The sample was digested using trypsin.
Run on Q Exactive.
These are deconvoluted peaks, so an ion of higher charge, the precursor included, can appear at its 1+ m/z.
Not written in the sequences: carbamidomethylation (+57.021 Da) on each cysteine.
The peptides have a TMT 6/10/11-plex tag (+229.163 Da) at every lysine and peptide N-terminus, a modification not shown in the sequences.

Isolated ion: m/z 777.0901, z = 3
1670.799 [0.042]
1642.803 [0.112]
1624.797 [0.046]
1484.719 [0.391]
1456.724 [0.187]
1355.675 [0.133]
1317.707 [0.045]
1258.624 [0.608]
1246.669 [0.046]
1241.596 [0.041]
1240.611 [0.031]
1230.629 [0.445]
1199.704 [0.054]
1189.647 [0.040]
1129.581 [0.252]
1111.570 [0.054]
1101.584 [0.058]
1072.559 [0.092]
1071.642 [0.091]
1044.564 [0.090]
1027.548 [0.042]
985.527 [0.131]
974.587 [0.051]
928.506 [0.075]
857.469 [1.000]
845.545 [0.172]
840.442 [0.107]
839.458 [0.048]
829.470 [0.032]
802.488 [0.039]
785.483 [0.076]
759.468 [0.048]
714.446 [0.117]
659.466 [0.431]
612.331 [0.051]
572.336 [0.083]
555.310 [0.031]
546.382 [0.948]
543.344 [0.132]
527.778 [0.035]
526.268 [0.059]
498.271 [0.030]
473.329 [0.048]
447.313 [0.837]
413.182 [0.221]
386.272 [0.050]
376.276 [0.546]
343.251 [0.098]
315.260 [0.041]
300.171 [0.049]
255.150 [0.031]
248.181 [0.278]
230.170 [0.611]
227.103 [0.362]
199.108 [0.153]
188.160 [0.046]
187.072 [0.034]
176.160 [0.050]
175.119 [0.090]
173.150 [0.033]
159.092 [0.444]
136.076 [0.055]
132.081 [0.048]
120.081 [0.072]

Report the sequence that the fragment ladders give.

The precursor ion (m/z 777.0901, charge 3+) has a neutral mass of 2328.248 Da.

y ions, from the C-terminus, starting at water plus a proton (19.018):
y1 376.276: +357.258 = K(+229.16)
y2 447.313: +71.037 = A
y3 546.382: +99.069 = V
y4 659.466: +113.084 = L/I
y5 845.545: +186.079 = W
y6 974.587: +129.042 = E
y7 1071.642: +97.055 = P
Delta mass, final y ion to intact peptide (MH+): 1257.61 = unidentified residues

The b series is read from the N-terminus and starts from a proton (1.007):
b1 386.272: +385.265 = R with the terminal +229.16
b(n) 572.336: +186.064 = possibly W, or A + D, or E + G (order not shown)
b(n) 857.469: +285.133 = possibly E + R, or V + W (order not shown)
b(n) 928.506: +71.037 = A
b(n) 985.527: +57.021 = G
b(n) 1072.559: +87.032 = S
b(n) 1129.581: +57.022 = G
b(n) 1258.624: +129.043 = E
b(n) 1355.675: +97.051 = P
b(n) 1484.719: +129.044 = E
b(n) 1670.799: +186.080 = W

What the steps support is R{186.064}{285.133}AGSGEPEWLVAK; they leave the rest open. I and L are not distinguished.

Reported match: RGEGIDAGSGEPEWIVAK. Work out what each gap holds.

The gap of 186.064 is GE, calculated 186.064.
The gap of 285.133 is GID, calculated 285.132.
Total: 2328.248 Da calculated, 2328.248 Da from the precursor.

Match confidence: 0.99
What each peak is: 376.276: y1 | 447.313: y2 | 546.382: y3 | 659.466: y4 | 845.545: y5 | 974.587: y6 | 1071.642: y7 | 386.272: b1 | 572.336: b3 | 857.469: b6 | 928.506: b7 | 985.527: b8 | 1072.559: b9 | 1129.581: b10 | 1258.624: b11 | 1355.675: b12 | 1484.719: b13 | 1670.799: b14 | 555.310: b3-NH3 | 612.331: b4-NH3 | 839.458: b6-H2O | 840.442: b6-NH3 | 527.778: b9-H2O++ | 1111.570: b10-H2O | 1240.611: b11-H2O | 1241.596: b11-NH3 | 829.470: a6 | 1044.564: a9 | 1101.584: a10 | 1230.629: a11 | 1456.724: a13 | 1642.803: a14 | 187.072: internal GE | 199.108: internal EP-CO | 227.103: internal EP | 300.171: internal WI | 413.182: internal PEW | 526.268: internal PEWI | 159.092: imm(W) | 230.170: tag ion